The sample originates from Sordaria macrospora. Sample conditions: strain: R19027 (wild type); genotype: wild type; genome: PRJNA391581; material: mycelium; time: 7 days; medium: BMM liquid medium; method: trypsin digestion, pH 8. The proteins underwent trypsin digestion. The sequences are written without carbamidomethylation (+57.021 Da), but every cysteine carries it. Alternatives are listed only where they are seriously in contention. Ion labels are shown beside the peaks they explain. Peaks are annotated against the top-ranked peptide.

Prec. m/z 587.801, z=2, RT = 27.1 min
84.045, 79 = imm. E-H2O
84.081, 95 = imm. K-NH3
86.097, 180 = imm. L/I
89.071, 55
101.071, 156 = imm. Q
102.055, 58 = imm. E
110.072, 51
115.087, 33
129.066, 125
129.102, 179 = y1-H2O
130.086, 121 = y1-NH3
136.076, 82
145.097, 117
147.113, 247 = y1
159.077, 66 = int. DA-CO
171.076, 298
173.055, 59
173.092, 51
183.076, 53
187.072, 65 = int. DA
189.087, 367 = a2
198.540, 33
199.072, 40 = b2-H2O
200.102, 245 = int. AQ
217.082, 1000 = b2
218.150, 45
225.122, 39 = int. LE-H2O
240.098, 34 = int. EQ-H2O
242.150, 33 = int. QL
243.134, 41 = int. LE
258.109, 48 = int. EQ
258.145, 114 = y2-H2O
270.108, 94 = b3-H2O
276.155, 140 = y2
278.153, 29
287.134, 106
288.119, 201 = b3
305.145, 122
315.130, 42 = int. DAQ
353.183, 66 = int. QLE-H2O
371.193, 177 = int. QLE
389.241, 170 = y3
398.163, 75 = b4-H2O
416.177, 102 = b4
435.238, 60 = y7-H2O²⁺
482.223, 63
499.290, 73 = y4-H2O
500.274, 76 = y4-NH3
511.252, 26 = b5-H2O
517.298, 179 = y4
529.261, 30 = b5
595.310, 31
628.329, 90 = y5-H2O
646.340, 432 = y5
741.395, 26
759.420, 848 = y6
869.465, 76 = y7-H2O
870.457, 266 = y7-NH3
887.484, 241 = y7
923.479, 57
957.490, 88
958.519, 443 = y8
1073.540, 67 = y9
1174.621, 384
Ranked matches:
1) TDAQLEQLEK | 0.99
Mods: none
Chemical formula: C49H83N13O20
Calculated mass: 1173.5877 Da
Matched intensity: 79%
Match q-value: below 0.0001
Observed mass: 1173.587 Da